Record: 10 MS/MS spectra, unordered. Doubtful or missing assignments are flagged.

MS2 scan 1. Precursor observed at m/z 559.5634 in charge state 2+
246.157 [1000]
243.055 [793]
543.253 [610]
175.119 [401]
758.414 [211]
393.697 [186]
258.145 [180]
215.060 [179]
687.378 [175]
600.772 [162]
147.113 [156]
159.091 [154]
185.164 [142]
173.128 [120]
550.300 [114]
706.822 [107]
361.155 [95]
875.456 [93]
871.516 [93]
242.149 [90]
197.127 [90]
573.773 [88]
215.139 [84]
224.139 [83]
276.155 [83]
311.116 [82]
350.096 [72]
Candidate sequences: unassigned

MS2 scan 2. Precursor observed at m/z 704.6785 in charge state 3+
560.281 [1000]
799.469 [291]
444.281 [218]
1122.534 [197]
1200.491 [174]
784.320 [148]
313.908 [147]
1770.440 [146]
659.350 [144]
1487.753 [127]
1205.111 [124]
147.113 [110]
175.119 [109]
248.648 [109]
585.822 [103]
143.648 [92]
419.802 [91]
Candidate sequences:
1. HSTASDANESAELLNQPVTK 0.90
Formula: C87H142N26O35
Cleavages seen: 5 of 19
Taxon: Caenorhabditis elegans
Peak identities: 147.113 [y1]; 444.281 [y4]; 799.469 [y7]; 784.320 [b8]; 1200.491 [b12]

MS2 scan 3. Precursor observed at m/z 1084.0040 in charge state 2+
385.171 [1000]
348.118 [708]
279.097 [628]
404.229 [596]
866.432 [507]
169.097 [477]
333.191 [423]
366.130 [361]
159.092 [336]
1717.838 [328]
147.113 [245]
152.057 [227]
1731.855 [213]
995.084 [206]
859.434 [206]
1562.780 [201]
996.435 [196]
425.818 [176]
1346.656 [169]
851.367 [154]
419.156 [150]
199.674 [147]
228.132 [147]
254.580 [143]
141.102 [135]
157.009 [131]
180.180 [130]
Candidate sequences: unknown

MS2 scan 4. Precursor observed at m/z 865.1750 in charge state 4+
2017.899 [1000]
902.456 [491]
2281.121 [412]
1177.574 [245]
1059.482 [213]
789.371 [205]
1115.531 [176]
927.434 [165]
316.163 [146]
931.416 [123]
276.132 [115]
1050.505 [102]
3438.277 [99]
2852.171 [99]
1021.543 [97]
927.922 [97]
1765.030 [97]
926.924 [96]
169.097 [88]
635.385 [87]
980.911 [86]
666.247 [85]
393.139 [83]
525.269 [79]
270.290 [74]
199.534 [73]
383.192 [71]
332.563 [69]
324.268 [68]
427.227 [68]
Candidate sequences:
1. FRC[+57.0215]PEVLFQPAFIGMEGAGIHETTYQSIMK 0.60
2. other 0.40
Peak identities: 926.924 [y17(2+)]; 2281.121 [y21]; 789.371 [b6]; 902.456 [b7]; 525.269 [b8(2+)]; 1177.574 [b9]; 316.163 [int(PAF)]

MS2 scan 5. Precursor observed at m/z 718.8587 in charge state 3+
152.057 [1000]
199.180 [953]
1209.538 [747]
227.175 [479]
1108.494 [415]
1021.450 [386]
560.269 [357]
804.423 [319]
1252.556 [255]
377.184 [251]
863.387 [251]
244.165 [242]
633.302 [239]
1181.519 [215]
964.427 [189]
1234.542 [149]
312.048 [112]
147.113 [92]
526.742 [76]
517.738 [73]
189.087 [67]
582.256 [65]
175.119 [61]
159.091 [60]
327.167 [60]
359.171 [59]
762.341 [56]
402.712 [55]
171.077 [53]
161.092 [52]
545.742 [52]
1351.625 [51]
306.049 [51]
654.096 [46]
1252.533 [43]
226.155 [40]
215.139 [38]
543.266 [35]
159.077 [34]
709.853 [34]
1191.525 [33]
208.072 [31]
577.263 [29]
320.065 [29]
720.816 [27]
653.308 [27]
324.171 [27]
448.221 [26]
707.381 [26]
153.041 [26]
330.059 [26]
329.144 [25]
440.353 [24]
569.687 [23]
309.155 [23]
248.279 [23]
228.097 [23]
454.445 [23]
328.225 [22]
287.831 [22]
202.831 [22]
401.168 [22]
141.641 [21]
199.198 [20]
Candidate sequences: unassigned

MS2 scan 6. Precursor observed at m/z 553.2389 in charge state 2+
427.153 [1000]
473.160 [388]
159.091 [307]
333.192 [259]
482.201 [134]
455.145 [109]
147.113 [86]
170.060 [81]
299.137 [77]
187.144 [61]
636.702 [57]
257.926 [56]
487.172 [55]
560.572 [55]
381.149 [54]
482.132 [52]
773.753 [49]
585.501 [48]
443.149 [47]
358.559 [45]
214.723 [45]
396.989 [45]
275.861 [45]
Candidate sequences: not identified

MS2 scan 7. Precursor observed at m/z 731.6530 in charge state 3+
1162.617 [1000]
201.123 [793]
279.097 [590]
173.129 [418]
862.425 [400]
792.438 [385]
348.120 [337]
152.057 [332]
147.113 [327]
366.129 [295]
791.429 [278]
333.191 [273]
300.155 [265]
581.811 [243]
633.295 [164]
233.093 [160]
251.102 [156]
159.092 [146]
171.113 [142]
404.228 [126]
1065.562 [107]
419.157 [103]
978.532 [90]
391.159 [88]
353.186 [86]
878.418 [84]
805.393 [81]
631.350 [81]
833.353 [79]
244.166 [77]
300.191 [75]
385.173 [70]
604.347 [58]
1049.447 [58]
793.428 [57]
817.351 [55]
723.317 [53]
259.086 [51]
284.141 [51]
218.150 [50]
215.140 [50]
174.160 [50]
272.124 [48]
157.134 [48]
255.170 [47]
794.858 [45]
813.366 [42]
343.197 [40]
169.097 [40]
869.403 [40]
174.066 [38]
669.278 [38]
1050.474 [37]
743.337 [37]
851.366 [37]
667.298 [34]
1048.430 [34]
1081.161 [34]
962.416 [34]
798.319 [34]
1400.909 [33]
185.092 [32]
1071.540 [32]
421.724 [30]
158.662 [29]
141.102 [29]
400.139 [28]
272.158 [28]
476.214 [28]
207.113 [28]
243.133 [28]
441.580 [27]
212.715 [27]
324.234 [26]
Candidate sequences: no reliable match

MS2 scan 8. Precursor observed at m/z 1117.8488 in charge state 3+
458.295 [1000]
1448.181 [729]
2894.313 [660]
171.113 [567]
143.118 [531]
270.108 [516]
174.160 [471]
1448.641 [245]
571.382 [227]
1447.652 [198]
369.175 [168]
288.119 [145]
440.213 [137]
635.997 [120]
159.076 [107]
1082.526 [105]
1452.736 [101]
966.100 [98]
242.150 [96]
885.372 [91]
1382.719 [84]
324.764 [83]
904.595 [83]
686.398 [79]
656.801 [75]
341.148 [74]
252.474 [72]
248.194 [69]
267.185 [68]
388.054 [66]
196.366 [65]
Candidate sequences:
1. AVASEPADDENLESVDEQAGGDESHIDIPTLK 0.60
2. other 0.40
Peak identities: 458.295 [y4]; 571.382 [y5]; 1452.736 [y14]; 2894.313 [y27]; 171.113 [b2]; 242.150 [b3]; 440.213 [b5-18]; 143.118 [a2]; 159.076 [int(AS)]; 270.108 [int(ASE-18)]; 288.119 [int(ASE)]

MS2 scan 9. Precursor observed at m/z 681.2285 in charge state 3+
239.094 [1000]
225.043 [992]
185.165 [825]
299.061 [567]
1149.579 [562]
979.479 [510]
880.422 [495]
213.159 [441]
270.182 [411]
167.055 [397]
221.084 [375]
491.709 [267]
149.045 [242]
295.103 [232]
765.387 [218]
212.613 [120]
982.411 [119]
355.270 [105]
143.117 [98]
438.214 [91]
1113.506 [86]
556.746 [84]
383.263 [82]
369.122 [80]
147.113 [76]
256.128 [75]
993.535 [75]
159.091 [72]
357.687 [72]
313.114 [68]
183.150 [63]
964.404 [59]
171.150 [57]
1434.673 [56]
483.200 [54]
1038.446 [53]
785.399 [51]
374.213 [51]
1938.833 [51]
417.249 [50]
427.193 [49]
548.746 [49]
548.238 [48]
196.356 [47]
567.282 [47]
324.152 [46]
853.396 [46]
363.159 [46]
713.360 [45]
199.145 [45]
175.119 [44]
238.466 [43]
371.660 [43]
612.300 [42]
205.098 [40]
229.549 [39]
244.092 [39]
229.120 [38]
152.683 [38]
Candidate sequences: no confident match

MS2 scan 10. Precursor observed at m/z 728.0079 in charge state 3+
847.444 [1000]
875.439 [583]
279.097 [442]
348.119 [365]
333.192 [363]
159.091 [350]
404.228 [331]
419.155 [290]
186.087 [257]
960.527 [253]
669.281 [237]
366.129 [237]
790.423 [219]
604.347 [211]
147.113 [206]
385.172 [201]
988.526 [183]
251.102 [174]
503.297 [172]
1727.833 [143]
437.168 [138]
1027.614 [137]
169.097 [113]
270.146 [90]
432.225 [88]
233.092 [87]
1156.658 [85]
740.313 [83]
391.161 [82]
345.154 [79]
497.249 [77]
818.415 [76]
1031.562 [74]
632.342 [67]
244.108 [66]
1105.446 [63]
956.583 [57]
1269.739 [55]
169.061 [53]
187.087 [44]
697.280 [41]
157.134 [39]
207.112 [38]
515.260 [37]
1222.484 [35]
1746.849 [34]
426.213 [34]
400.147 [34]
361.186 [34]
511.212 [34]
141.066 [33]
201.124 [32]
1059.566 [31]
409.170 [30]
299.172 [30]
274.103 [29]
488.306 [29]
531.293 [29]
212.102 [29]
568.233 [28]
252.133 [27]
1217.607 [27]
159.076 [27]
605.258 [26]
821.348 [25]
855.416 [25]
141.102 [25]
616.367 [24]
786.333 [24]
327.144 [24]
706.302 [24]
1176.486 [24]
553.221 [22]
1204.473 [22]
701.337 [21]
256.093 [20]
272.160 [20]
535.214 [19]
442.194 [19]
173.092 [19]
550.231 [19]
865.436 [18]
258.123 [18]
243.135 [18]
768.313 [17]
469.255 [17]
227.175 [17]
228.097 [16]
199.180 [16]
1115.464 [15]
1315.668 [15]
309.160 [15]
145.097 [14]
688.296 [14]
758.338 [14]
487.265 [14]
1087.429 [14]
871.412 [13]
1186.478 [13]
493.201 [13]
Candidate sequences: unidentified

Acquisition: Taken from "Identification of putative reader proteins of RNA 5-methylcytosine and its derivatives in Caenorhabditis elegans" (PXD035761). The sample was prepared from Caenorhabditis elegans. The enzyme used for digestion was trypsin. Note that the instrument was Q Exactive. Charge deconvolution was applied to those fragments whose charge was readable.